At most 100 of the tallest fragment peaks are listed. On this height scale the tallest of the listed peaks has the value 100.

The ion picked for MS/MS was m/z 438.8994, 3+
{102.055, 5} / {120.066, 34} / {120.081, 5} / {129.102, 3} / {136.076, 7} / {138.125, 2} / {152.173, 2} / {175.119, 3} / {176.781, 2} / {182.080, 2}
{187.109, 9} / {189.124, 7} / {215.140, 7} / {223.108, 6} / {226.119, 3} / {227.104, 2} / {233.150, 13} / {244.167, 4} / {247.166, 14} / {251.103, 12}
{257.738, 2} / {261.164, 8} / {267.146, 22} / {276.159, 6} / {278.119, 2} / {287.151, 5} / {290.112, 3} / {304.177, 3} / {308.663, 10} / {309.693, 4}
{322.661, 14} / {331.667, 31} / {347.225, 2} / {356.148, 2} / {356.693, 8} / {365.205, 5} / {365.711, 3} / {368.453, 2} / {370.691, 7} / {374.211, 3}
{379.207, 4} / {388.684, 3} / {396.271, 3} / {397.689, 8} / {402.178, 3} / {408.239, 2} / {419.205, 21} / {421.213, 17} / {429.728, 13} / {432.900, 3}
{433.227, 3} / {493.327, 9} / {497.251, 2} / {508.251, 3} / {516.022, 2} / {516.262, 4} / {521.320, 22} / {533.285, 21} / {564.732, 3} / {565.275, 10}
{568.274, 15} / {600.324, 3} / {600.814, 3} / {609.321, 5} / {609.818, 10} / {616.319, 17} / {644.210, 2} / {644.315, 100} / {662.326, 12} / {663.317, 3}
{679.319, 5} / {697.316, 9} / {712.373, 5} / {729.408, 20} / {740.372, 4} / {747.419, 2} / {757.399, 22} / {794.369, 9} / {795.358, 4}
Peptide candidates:
1) PGRPIPEEYTR [confident, 99%]
Calculated monoisotopic mass: 1313.6728 Da | Precursor mass error: +2.7 ppm | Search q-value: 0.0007 | Source protein: Formate--tetrahydrofolate ligase (fhs, A0A1M6DXT7) | Protein positions: 366-376 | Measured neutral mass: 1313.676 Da | Peptide ends: one end was not made by the enzyme
Ion assignments: imm. E at 102.055; imm. Y at 136.076; y1+ at 175.119; b5++ at 261.164; b6++ at 309.693; int(PEE) at 356.148; b7-H2O++ at 365.205; b7++ at 374.211; y6-H2O++ at 388.684; y6++ at 397.689; b4+ at 408.239; b8-H2O++ at 429.728; precursor-H2O+++ at 432.900; precursor-NH3+++ at 433.227; a5+ at 493.327; b5+ at 521.320; y4+ at 568.274; y10++ at 609.321; y5+ at 697.316; b7-H2O+ at 729.408; b7+ at 747.419; y6+ at 794.369

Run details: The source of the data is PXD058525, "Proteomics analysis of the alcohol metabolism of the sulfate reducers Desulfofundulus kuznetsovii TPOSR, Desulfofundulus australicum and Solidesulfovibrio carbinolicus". Experimental condition: organism: Desulfofundulus kuznetsovii; strain: TPOSR; material: cells; genotype: wild type; treatment: electron donor: butanol; dose: 5 mM; medium: sulfate basal medium with cobalt and vitamin B12; time: mid-exponential phase; setting: 55 °C. Enzyme: trypsin. Which instrument and fragmentation? Orbitrap Exploris 480 and HCD.